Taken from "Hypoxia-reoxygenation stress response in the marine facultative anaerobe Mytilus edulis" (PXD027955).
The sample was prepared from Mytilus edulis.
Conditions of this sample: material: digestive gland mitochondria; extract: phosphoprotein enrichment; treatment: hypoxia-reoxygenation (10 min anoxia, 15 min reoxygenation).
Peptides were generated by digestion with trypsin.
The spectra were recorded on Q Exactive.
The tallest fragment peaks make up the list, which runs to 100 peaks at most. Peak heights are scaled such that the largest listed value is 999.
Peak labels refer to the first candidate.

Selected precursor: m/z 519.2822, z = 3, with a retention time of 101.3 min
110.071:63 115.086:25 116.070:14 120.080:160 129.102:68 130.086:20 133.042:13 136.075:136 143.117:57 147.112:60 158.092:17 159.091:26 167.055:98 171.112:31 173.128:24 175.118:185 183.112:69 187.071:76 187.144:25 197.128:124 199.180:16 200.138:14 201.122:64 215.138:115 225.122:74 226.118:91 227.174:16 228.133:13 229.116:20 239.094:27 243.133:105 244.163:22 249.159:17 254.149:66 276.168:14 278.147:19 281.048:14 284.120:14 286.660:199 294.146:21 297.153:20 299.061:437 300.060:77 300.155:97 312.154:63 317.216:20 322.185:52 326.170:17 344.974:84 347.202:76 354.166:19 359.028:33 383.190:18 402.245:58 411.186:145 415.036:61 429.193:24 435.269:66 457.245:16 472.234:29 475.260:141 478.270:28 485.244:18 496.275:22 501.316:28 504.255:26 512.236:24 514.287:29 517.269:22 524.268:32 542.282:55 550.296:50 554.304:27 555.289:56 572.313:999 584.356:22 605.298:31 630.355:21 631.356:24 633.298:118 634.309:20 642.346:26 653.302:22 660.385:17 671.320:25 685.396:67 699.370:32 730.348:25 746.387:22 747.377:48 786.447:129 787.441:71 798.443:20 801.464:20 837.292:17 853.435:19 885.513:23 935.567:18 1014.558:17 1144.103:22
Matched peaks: 143.117 = int GL-28 | 158.092 = y1-17 | 171.112 = int GL | 173.128 = int VT-28 | 175.118 = y1 | 183.112 = int VT-18 | 187.071 = int EG | 201.122 = int VT | 215.138 = a2 | 225.122 = b2-18 | 226.118 = int PQ | 229.116 = int EV | 243.133 = b2 | 276.168 = y2 | 278.147 = y5-17^2+ | 286.660 = y5^2+ | 297.153 = int PQA | 300.155 = int LEG | 347.202 = y3 | 354.166 = b3-18 | 411.186 = b4-18 | 429.193 = b4 | 475.260 = y4 | 514.287 = a5 | 524.268 = b5-18 | 542.282 = b5 | 554.304 = y5-18 | 555.289 = y5-17 | 572.313 = y5 | 671.320 = b6 | 685.396 = y6 | 786.447 = y7 | 885.513 = y8 | 1014.558 = y9
Likeliest peptide: ELEGLEVTLPQATR
Confidence: 99%
Mods: none
Matched intensity: 52%
Backbone bonds with an ion: 11 of 13
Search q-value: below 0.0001
From protein: FDX2 (MEDL_1070, A0A8S3PNU8)
Position in protein: 125-138
Protein's organism: Mytilus edulis
Precursor neutral mass: 1554.825 Da
Order taken from the database: E1-L2, E3-G4